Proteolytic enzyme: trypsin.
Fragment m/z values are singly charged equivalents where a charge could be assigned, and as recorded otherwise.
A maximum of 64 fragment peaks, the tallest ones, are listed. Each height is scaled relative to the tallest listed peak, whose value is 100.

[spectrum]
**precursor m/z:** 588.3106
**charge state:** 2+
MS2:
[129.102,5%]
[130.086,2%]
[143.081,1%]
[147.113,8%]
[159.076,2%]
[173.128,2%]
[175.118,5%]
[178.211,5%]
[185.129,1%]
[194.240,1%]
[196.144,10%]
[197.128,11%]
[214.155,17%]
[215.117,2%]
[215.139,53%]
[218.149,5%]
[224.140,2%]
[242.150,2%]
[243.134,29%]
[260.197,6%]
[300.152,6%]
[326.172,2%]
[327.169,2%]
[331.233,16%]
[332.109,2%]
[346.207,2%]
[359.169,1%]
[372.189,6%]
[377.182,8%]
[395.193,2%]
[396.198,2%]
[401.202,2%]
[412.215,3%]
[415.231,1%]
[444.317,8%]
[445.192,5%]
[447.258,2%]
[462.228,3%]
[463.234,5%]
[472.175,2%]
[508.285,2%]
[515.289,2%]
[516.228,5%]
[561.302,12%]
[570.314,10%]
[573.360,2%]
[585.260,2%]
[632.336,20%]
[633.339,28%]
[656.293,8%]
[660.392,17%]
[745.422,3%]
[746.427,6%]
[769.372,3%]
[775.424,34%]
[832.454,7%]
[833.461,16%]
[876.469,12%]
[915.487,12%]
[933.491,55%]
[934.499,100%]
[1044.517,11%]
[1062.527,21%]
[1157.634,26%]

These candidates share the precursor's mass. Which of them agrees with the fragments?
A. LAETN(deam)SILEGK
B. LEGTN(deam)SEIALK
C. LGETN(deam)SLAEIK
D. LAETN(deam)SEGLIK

(B)

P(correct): 0.99
Fragment annotation:
  129.102 y1-H2O
  130.086 y1-NH3
  147.113 y1
  159.076 internal-GT
  185.129 internal-IA
  215.139 a2
  243.134 b2
  260.197 y2
  300.152 b3
  331.233 y3
  332.109 internal-N(deam)SE
  401.202 b4
  444.317 y4
  445.192 internal-N(deam)SEI
  516.228 b5
  573.360 y5
  660.392 y6
  775.424 y7
  876.469 y8
  915.487 y9-H2O
  933.491 y9
  1044.517 y10-H2O
  1062.527 y10